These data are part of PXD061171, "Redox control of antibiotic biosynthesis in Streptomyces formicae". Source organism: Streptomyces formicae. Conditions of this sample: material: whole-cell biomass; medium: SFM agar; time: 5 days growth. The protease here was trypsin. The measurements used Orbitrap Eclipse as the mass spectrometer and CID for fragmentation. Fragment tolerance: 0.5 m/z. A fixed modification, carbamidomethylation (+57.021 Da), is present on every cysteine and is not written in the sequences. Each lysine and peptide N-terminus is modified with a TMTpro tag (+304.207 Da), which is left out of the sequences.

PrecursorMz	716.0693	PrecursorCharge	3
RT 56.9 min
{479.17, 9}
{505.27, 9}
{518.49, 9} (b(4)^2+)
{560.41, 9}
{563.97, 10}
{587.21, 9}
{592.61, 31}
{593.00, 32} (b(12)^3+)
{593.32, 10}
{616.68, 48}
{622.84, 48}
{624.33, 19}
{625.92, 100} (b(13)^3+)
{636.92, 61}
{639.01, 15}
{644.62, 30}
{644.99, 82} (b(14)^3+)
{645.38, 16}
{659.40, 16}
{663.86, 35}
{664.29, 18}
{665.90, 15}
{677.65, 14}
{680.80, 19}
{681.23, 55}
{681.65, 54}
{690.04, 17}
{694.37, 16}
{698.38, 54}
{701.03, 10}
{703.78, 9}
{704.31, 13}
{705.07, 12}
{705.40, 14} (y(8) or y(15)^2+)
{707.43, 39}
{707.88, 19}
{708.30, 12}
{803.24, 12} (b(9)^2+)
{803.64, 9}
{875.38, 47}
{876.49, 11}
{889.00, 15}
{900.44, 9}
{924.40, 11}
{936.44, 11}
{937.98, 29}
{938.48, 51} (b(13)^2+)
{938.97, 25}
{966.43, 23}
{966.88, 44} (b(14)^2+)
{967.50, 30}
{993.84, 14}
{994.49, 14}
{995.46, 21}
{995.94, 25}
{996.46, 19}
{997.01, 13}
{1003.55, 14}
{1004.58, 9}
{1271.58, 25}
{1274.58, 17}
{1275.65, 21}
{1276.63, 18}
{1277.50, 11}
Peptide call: KVQAPDHGYGGGVGPV, 0.90
Formula: C84[13C]14H154N22[15N]4O27
Precursor error: +1.5 ppm
Protein: Glutamate permease (KY5_5907c, A0A291QHK8)
Organism: Streptomyces formicae
Precursor neutral mass: 2145.186 Da